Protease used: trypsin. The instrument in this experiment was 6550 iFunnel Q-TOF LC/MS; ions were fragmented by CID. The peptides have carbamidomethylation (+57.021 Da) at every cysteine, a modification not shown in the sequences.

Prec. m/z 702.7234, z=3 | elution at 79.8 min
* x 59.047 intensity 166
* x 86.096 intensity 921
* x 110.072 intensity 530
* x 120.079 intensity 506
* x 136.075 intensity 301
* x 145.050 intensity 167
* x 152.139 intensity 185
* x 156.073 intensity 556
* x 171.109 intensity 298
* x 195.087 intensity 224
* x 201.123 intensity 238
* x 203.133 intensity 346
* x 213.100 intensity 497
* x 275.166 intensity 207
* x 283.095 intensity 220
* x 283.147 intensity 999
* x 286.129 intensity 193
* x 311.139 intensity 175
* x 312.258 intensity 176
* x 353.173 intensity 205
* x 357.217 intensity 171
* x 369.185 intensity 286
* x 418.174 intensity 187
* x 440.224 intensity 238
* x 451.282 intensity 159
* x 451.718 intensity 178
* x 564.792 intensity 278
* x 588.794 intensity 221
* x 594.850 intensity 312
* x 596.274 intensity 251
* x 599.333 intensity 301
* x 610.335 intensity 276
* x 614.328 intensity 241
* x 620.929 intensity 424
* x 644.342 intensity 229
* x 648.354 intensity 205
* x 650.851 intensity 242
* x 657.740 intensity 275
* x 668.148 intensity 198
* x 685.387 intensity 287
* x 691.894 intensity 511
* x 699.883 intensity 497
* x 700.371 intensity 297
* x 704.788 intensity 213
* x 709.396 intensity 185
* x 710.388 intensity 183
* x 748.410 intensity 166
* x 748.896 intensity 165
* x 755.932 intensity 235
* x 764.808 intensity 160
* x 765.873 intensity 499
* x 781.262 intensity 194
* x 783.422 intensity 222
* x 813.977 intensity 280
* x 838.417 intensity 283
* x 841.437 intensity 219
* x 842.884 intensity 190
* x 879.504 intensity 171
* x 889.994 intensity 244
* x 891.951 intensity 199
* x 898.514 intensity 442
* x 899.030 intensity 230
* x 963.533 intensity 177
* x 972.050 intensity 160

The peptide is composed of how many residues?
21 residues long.

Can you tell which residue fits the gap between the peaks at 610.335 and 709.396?
The spacing comes out at 99.061. That corresponds to valine (V), residue mass 99.068.

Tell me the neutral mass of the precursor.
The m/z less the proton mass (1.00728), all multiplied by 3, is 2105.148 Da.

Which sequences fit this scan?
YFGLDKPGLHVGIVGLGGLGH - 99%

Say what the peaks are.
86.096 → L/I immonium
110.072 → H immonium
120.079 → F immonium
136.075 → Y immonium
195.087 → y2-H2O
213.100 → y2
283.147 → a2
311.139 → b2
440.224 → y5
564.792 → b10^2
596.274 → b5
610.335 → y7
614.328 → b11^2
691.894 → y15^2
709.396 → y8
755.932 → y16^2
879.504 → y10
889.994 → y19-NH3^2
898.514 → y19^2
963.533 → y20-NH3^2
972.050 → y20^2